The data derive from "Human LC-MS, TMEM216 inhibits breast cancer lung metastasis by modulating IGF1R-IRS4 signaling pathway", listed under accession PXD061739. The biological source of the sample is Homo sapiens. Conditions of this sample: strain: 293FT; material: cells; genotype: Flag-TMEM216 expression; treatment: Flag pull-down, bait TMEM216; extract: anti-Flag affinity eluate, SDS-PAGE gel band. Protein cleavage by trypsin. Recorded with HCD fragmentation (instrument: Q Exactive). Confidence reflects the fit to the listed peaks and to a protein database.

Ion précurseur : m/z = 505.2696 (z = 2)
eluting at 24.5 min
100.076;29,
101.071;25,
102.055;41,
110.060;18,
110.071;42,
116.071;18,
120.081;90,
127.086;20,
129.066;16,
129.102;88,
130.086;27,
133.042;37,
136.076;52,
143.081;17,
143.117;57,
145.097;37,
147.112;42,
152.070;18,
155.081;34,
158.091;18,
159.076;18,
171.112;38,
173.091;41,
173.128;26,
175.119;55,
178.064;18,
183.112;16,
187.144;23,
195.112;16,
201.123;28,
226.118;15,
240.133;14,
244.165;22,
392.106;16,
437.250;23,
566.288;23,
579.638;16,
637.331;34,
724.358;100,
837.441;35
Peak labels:
y_6	724.358
y_1	175.119
immonium Y	136.076
b_2	173.091
immonium E	102.055
a_2	145.097
y_7	837.441
y_5	637.331
b_2-H2O	155.081
y_3	437.250
y_4	566.288
y_1-NH3	158.091
Putative IDs:
1) ATLSAEVYR: 0.99
Molecular formula: C44H72N12O15
Theoretical neutral mass: 1008.5240 Da
Matched intensity: 38%
Backbone bonds with an ion: 6 of 8
Neutral mass: 1008.525 Da